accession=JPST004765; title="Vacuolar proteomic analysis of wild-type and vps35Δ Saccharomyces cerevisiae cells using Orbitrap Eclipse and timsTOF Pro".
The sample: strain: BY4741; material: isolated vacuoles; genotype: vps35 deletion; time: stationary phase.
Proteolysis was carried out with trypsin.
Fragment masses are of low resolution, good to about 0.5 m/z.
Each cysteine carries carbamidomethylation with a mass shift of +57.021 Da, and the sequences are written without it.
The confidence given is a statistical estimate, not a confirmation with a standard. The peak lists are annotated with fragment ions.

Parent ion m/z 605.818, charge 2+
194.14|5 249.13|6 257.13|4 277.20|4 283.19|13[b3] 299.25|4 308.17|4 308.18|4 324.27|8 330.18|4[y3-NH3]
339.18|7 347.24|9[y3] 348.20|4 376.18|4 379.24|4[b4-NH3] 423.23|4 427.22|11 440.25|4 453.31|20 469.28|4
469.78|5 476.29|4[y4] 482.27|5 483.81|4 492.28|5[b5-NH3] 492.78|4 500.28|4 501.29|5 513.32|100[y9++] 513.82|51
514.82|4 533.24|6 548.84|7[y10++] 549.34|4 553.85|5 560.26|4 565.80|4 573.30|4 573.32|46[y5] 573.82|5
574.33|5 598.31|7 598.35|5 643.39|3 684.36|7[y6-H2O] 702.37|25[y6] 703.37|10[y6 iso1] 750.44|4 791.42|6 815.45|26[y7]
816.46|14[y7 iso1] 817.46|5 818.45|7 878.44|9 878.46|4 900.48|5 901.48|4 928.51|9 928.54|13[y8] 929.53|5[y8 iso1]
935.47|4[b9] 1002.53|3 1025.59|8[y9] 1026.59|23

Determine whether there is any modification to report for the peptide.
No, nothing to report.

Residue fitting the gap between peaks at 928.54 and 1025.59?
The match is proline (P): gap 97.05, residue mass 97.05.

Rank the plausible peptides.
  NAPLIEPEAEK [99%]

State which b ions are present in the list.
b3 and b9.

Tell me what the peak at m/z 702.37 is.
That's y6 at m/z 702.37, in other words the last 6 residues (EPEAEK), charge 1+.

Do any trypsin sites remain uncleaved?
No site was missed.